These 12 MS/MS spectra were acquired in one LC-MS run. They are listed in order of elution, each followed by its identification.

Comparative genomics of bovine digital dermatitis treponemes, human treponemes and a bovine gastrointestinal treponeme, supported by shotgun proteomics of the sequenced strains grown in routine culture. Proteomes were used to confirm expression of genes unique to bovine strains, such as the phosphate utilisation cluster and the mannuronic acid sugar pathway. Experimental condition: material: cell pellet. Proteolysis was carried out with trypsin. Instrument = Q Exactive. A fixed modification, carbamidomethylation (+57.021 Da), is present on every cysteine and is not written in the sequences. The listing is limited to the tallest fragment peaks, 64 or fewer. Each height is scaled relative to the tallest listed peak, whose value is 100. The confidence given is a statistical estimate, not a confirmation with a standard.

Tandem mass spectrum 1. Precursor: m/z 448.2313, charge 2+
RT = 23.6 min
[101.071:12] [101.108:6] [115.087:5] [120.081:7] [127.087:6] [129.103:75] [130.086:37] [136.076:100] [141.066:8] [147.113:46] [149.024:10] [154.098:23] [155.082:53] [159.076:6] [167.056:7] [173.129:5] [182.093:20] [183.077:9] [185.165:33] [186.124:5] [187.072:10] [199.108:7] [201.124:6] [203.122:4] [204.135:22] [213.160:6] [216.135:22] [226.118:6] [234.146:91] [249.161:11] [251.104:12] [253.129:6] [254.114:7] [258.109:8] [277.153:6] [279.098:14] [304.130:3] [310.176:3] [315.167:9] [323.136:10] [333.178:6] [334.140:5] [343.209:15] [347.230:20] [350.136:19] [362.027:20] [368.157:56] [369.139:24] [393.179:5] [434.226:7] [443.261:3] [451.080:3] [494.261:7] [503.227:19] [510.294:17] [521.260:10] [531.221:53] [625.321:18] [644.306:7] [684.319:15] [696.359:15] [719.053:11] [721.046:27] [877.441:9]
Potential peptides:
  QAADYISK (confidence 0.99)
Theoretical neutral mass: 894.4447 Da
Order taken from the database: Q1-A2
Peak labels:
m/z 101.071: a1
m/z 101.108: immonium K
m/z 129.103: y1-H2O
m/z 130.086: y1-NH3
m/z 136.076: immonium Y
m/z 147.113: y1
m/z 159.076: int(AD-CO)
m/z 173.129: int(IS-CO)
m/z 182.093: b2-H2O
m/z 183.077: b2-NH3
m/z 187.072: int(AD)
m/z 201.124: int(IS)
m/z 216.135: y2-H2O
m/z 234.146: y2
m/z 249.161: int(YI-CO)
m/z 251.104: int(DY-CO)
m/z 253.129: b3-H2O
m/z 254.114: b3-NH3
m/z 258.109: int(AAD)
m/z 277.153: int(YI)
m/z 279.098: int(DY)
m/z 347.230: y3
m/z 350.136: int(ADY)
m/z 368.157: b4-H2O
m/z 369.139: b4-NH3
m/z 510.294: y4
m/z 531.221: b5-H2O
m/z 625.321: y5
m/z 644.306: b6-H2O
m/z 696.359: y6

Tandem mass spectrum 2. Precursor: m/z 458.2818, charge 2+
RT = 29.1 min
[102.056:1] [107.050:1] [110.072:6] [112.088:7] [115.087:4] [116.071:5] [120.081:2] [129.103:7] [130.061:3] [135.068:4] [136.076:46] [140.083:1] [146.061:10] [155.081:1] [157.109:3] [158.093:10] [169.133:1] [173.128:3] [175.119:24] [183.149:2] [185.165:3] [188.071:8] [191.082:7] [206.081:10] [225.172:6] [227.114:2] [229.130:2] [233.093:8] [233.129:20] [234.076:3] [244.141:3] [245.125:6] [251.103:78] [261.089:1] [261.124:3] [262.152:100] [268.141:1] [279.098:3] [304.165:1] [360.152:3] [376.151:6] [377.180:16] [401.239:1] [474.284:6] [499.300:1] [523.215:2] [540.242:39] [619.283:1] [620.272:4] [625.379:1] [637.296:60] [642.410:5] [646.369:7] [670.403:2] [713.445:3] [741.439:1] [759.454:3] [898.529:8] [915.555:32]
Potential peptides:
  RIFGPVAR (confidence 0.90)
Theoretical neutral mass: 914.5450 Da
Order taken from the database: P5-V6
Peak labels:
m/z 112.088: immonium R-NH3
m/z 120.081: immonium F
m/z 157.109: y1-H2O
m/z 158.093: y1-NH3
m/z 175.119: y1
m/z 229.130: y2-NH3
m/z 474.284: b4
m/z 499.300: y5
m/z 642.410: a6
m/z 646.369: y6
m/z 670.403: b6
m/z 713.445: a7
m/z 741.439: b7
m/z 759.454: y7
m/z 915.555: precursor
Probable second peptide in the scan: DYPYDSR/2 at m/z 458.20, with y2 262.152, b2 279.098, b3 376.151, y3 377.180, y4 540.242, y5 637.296

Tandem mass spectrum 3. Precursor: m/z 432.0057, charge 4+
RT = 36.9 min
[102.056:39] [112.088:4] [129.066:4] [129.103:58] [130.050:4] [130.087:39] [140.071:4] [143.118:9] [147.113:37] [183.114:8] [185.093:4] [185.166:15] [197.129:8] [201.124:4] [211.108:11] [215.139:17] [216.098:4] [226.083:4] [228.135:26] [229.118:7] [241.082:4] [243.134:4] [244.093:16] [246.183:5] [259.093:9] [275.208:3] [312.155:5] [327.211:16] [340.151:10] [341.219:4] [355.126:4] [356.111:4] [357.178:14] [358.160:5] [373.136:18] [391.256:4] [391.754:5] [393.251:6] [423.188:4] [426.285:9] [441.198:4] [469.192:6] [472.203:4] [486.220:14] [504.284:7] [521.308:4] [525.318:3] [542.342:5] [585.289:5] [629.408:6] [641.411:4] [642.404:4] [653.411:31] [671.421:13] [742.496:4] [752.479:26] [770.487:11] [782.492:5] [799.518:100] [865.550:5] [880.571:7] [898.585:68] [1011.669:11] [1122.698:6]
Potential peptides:
  LNEEVEIVGIRPTKK (confidence 0.99)
Theoretical neutral mass: 1723.9832 Da
Order taken from the database: L1-N2, R11-T13
Peak labels:
m/z 102.056: immonium E
m/z 112.088: immonium R-NH3
m/z 129.103: y1-H2O
m/z 130.087: y1-NH3
m/z 147.113: y1
m/z 201.124: int(EV-CO)
m/z 211.108: b2-NH3
m/z 215.139: int(EI-CO)
m/z 216.098: int(NE-CO)
m/z 226.083: int(NE-H2O)
m/z 228.135: b2
m/z 229.118: int(EV)
m/z 241.082: int(EE-H2O)
m/z 243.134: int(EI)
m/z 244.093: int(NE)
m/z 259.093: int(EE)
m/z 275.208: y2
m/z 340.151: b3-NH3
m/z 355.126: int(NEE-H2O)
m/z 357.178: b3
m/z 358.160: int(EEV)
m/z 373.136: int(NEE)
m/z 391.256: y7-H2O(2+)
m/z 426.285: int(VGIR)
m/z 469.192: b4-NH3
m/z 472.203: int(NEEV)
m/z 486.220: b4
m/z 585.289: b5
m/z 629.408: y5
m/z 742.496: y6
m/z 782.492: y7-NH3
m/z 799.518: y7
m/z 880.571: y8-H2O
m/z 898.585: y8
m/z 1011.669: y9
m/z 1122.698: y10-H2O

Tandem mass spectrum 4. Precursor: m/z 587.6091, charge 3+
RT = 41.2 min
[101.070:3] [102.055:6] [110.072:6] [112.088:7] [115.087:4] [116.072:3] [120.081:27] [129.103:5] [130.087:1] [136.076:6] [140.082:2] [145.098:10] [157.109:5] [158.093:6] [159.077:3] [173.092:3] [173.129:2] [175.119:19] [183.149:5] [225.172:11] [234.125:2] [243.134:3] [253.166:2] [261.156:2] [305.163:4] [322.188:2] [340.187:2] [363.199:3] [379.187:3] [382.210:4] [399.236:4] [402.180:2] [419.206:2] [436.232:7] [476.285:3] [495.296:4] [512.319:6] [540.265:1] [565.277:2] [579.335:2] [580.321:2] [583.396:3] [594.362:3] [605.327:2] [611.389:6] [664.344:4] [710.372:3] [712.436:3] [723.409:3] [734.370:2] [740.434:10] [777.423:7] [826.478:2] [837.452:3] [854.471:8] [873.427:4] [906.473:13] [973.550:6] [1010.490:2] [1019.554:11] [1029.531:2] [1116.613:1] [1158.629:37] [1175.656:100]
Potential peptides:
  TASAEYQHYAVAMYR (confidence 0.90)
Theoretical neutral mass: 1759.7988 Da
Order taken from the database: T1-A2, S3-Q7, A10-V11, A12-Y14
Peak labels:
m/z 101.070: immonium Q
m/z 102.055: immonium E
m/z 110.072: immonium H
m/z 112.088: immonium R-NH3
m/z 136.076: immonium Y
m/z 145.098: a2
m/z 157.109: y1-H2O
m/z 158.093: y1-NH3
m/z 173.092: b2
m/z 175.119: y1
m/z 540.265: y4
m/z 710.372: y6
m/z 873.427: y7
m/z 1010.490: y8
Probable second peptide in the scan: RIELVENFR/2 at m/z 588.33, with y2 322.188, b3 399.236, y3 436.232, b4 512.319, y4 565.277, b5 611.389, y5 664.344, b6 740.434, y6 777.423, b7 854.471, y7 906.473, y8 1019.554

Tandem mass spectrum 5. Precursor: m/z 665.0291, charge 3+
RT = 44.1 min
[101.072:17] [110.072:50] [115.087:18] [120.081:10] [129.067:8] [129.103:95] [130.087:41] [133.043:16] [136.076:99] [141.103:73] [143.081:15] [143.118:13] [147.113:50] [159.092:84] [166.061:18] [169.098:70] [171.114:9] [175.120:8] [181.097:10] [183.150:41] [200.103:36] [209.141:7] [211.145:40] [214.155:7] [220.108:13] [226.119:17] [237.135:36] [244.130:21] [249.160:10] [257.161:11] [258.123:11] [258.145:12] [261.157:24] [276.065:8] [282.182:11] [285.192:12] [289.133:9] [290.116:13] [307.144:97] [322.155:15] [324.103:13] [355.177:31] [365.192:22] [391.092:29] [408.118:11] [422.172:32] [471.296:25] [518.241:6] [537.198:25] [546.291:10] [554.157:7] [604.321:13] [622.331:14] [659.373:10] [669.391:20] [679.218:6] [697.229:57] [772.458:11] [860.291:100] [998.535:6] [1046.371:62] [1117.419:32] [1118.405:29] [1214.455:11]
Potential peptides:
  VHQIGSPLYLYNHPINK (confidence 0.90)
Theoretical neutral mass: 1992.0581 Da
Order taken from the database: V1-H2, I4-S6, P7-Y9, L10-H13, P14-I15
Peak labels:
m/z 101.072: immonium Q
m/z 110.072: immonium H
m/z 129.103: y1-H2O
m/z 130.087: y1-NH3
m/z 136.076: immonium Y
m/z 147.113: y1
m/z 209.141: a2
m/z 237.135: b2
m/z 244.130: y2-NH3
m/z 258.145: int(IGS)
m/z 261.157: y2
m/z 365.192: b3
m/z 471.296: y4
m/z 604.321: b6-H2O
m/z 622.331: b6
m/z 998.535: y8
Probable second peptide in the scan: IPAWYCDDCK/2 at m/z 664.28, with b2 211.145, b3 282.182, y2 307.144, y3 422.172, y4 537.198, y5 697.229, y6 860.291, y7 1046.371, y9 1214.455

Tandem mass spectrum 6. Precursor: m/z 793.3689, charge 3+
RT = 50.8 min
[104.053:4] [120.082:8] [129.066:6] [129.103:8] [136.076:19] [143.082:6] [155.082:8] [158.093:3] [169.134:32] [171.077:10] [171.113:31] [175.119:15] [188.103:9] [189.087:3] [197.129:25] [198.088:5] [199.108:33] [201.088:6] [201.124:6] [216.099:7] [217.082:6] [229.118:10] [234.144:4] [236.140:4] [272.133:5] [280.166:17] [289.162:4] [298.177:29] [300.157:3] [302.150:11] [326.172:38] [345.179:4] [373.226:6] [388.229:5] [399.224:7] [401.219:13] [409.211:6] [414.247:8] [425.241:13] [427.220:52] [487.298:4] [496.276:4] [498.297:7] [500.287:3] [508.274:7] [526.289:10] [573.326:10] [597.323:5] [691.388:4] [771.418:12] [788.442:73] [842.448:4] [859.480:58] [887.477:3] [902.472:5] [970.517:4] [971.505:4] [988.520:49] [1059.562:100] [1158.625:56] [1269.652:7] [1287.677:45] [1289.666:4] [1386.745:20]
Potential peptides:
  NTYGTGCFMLMNTGEKPIESK (confidence 0.90)
Theoretical neutral mass: 2377.0752 Da
Order taken from the database: N1-T2, Y3-N12, G14-K16, P17-E19, S20-K21
Peak labels:
m/z 104.053: immonium M
m/z 120.082: immonium F
m/z 129.103: y1-H2O
m/z 136.076: immonium Y
m/z 188.103: a2
m/z 198.088: b2-H2O
m/z 216.099: b2
m/z 234.144: y2
m/z 345.179: y3-H2O
m/z 573.326: y5
m/z 887.477: y8
m/z 970.517: y9-H2O
m/z 971.505: y9-NH3
m/z 988.520: y9
Probable second peptide in the scan: TPVEVAEAPGFVVNR/2 at m/z 792.93, with y1 175.119, b2 199.108, y2 289.162, b3 298.177, y3 388.229, b4 427.220, y4 487.298, b5 526.289, b6 597.323, y6 691.388, y7 788.442, y8 859.480, y10 1059.562, y11 1158.625

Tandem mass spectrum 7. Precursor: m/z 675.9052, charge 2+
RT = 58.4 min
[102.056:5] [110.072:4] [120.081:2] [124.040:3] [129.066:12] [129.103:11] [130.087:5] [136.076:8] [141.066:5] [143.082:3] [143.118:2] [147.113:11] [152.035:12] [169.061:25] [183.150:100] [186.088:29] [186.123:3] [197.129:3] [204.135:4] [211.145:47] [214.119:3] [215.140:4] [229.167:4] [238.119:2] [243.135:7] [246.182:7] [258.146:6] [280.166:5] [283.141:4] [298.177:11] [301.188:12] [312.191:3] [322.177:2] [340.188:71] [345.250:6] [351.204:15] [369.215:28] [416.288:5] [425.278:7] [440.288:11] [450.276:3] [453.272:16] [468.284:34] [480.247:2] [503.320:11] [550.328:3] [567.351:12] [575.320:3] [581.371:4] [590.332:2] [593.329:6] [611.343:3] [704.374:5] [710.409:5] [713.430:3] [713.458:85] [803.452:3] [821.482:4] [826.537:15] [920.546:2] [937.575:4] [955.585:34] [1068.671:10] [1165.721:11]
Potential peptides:
  GQPIEIPLSAVVK (confidence 0.99)
Theoretical neutral mass: 1349.7919 Da
Order taken from the database: G1-Q2, P7-L8
Peak labels:
m/z 102.056: immonium E
m/z 129.103: y1-H2O
m/z 130.087: y1-NH3
m/z 147.113: y1
m/z 169.061: b2-NH3
m/z 186.088: b2
m/z 246.182: y2
m/z 258.146: int(SAV)
m/z 280.166: int(PLS-H2O)
m/z 283.141: b3
m/z 298.177: int(PLS)
m/z 322.177: int(PIE-H2O)
m/z 340.188: int(PIE)
m/z 345.250: y3
m/z 369.215: int(PLSA)
m/z 416.288: y4
m/z 453.272: int(PIEI)
m/z 468.284: int(PLSAV)
m/z 503.320: y5
m/z 550.328: int(PIEIP)
m/z 567.351: int(PLSAVV)
m/z 713.458: y7
m/z 826.537: y8
m/z 937.575: y9-H2O
m/z 955.585: y9
m/z 1068.671: y10
m/z 1165.721: y11

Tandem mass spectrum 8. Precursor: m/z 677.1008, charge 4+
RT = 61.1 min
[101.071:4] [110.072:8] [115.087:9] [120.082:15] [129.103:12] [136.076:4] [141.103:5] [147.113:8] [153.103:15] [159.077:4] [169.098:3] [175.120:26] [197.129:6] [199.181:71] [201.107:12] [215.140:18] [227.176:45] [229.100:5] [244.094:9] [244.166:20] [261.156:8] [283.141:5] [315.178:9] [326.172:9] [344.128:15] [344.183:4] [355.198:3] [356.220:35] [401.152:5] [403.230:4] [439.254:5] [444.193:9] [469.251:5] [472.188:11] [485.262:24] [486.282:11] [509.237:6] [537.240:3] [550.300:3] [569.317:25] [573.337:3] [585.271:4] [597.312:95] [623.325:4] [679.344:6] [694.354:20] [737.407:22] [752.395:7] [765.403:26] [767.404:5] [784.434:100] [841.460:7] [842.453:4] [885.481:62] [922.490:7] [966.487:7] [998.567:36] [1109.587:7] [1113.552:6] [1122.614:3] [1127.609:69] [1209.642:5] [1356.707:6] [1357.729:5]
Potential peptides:
  SARPGQPAPMDGAIFSSLGLHELEPK (confidence 0.99)
Theoretical neutral mass: 2704.3643 Da
Order taken from the database: S1-A2, P4-G5, P9-I14, S17-L18, G19-L20, H21-E24
Peak labels:
m/z 101.071: immonium Q
m/z 110.072: immonium H
m/z 120.082: immonium F
m/z 129.103: y1-H2O
m/z 147.113: y1
m/z 159.077: b2
m/z 244.094: int(DGA)
m/z 244.166: y2
m/z 283.141: int(PGQ)
m/z 315.178: b3
m/z 344.128: int(PMD)
m/z 355.198: y3-H2O
m/z 401.152: int(PMDG)
m/z 469.251: b5
m/z 472.188: int(PMDGA)
m/z 509.237: int(HELE)
m/z 569.317: a6
m/z 585.271: int(PMDGAI)
m/z 597.312: b6
m/z 694.354: b7
m/z 737.407: a8
m/z 752.395: y6
m/z 765.403: b8
m/z 922.490: y8
m/z 1122.614: y10
m/z 1209.642: y11
m/z 1356.707: y12
Probable second peptide in the scan: IIEITPNGIIDR/2 at m/z 677.39, with y1 175.120, b2 227.176, b3 356.220, y3 403.230, y5 573.337, y7 784.434, y8 885.481, y9 998.567, y10 1127.609

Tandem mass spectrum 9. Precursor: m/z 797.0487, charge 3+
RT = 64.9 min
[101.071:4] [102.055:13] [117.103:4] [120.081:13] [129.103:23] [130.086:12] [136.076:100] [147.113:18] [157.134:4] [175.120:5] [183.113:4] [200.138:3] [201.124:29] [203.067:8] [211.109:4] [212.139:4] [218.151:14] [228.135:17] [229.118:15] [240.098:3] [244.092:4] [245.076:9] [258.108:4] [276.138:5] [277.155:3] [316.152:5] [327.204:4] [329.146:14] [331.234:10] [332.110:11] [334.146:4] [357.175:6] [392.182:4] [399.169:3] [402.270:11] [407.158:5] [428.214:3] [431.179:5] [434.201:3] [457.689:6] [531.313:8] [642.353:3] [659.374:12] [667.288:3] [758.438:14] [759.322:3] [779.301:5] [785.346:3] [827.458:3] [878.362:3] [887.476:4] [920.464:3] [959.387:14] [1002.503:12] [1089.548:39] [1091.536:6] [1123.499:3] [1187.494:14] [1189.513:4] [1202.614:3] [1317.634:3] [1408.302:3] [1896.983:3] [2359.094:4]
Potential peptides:
  M(ox)KNYNEYLDISDEVQEALAK (confidence 0.99)
Theoretical neutral mass: 2388.1155 Da
Order taken from the database: M1-K2, N3-N5, E6-Y7
Peak labels:
m/z 101.071: immonium Q
m/z 102.055: immonium E
m/z 129.103: y1-H2O
m/z 130.086: y1-NH3
m/z 136.076: immonium Y
m/z 147.113: y1
m/z 200.138: y2-H2O
m/z 201.124: y2-NH3
m/z 203.067: int(SD)
m/z 212.139: b2-CH4SO
m/z 218.151: y2
m/z 228.135: int(VQ)
m/z 229.118: int(LD)
m/z 240.098: int(QE-H2O)
m/z 244.092: int(NE)
m/z 245.076: int(DE)
m/z 258.108: int(QE)
m/z 276.138: b2
m/z 277.155: int(YL)
m/z 316.152: int(DIS)
m/z 329.146: int(QEA)
m/z 331.234: y3
m/z 332.110: int(SDE)
m/z 334.146: b5(2+)
m/z 357.175: int(EVQ)
m/z 392.182: int(YLD)
m/z 402.270: y4
m/z 407.158: int(YNE)
m/z 428.214: int(VQEA)
m/z 431.179: int(DISD)
m/z 531.313: y5
m/z 642.353: y6-NH3
m/z 659.374: y6
m/z 667.288: b5
m/z 758.438: y7
m/z 779.301: b6-NH3
m/z 887.476: y8
m/z 959.387: b7
m/z 1002.503: y9
m/z 1089.548: y10
m/z 1123.499: b9-CH4SO
m/z 1187.494: b9
m/z 1202.614: y11
m/z 1317.634: y12

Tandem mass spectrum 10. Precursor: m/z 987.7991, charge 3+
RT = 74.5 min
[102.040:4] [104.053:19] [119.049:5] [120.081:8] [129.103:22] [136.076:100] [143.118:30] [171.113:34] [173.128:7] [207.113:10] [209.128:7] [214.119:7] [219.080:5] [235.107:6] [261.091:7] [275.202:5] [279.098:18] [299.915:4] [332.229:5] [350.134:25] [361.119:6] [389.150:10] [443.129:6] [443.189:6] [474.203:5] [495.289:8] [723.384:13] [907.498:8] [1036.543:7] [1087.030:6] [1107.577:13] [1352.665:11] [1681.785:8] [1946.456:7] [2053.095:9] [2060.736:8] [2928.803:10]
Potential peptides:
  VAYDMGGVMEQVSLENMAEAINNYGKK (confidence 0.90)
Theoretical neutral mass: 2960.3718 Da
Order taken from the database: V1-A2, Y3-E15, N16-M17, A20-I21, G25-K27
Peak labels:
m/z 104.053: immonium M
m/z 129.103: y1-H2O
m/z 136.076: immonium Y
m/z 143.118: a2
m/z 171.113: b2
m/z 207.113: int(AY-CO)
m/z 214.119: int(GGV)
m/z 235.107: int(AY)
m/z 261.091: int(ME)
m/z 279.098: int(YD)
m/z 332.229: y3
m/z 350.134: int(AYD)
m/z 361.119: int(DMGG)
m/z 389.150: int(MEQ)
m/z 495.289: y4
m/z 723.384: y6
m/z 907.498: y8
m/z 1036.543: y9
m/z 1107.577: y10
m/z 1352.665: y12

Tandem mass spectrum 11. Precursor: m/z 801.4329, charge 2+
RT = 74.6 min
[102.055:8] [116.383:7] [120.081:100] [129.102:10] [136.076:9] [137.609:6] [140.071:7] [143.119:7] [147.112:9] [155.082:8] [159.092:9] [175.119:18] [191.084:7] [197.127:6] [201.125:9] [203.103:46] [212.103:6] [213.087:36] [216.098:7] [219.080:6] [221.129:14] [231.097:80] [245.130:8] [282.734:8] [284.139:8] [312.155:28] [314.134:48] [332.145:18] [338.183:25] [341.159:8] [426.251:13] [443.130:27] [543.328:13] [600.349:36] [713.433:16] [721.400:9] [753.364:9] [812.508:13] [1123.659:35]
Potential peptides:
  TETFPDVVIGPWLK (confidence 0.99)
Theoretical neutral mass: 1600.8501 Da
Order taken from the database: T1-E2, P5-V7, P11-L13
Peak labels:
m/z 102.055: immonium E
m/z 120.081: immonium F
m/z 129.102: y1-H2O
m/z 147.112: y1
m/z 155.082: int(GP)
m/z 159.092: immonium W
m/z 203.103: a2
m/z 213.087: b2-H2O
m/z 231.097: b2
m/z 245.130: int(FP)
m/z 284.139: int(PW)
m/z 312.155: int(PDV)
m/z 314.134: b3-H2O
m/z 332.145: b3
m/z 341.159: int(GPW)
m/z 543.328: y4
m/z 600.349: y5
m/z 713.433: y6
m/z 812.508: y7
m/z 1123.659: y10

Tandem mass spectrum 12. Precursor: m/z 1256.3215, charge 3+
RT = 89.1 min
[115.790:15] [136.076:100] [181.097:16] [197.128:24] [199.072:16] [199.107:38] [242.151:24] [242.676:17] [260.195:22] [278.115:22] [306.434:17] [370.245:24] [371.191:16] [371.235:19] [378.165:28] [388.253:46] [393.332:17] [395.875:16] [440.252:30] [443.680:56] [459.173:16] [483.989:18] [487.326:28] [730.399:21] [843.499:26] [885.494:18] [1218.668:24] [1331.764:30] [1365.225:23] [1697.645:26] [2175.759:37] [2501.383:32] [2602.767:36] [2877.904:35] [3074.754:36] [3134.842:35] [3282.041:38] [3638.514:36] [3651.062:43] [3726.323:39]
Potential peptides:
  VDYITGKEEVTTMPTIQLEDTALIDFINEVQLK (confidence 0.90)
Theoretical neutral mass: 3765.9274 Da
Order taken from the database: V1-Y3, I4-A22, I24-F26, N28-E29, L32-K33
Peak labels:
m/z 136.076: immonium Y
m/z 260.195: y2
m/z 370.245: y3-H2O
m/z 371.191: int(QLE)
m/z 371.235: y3-NH3
m/z 378.165: b3
m/z 388.253: y3
m/z 440.252: int(PTIQ)
m/z 487.326: y4
m/z 730.399: y6
m/z 843.499: y7
m/z 1218.668: y10
m/z 1331.764: y11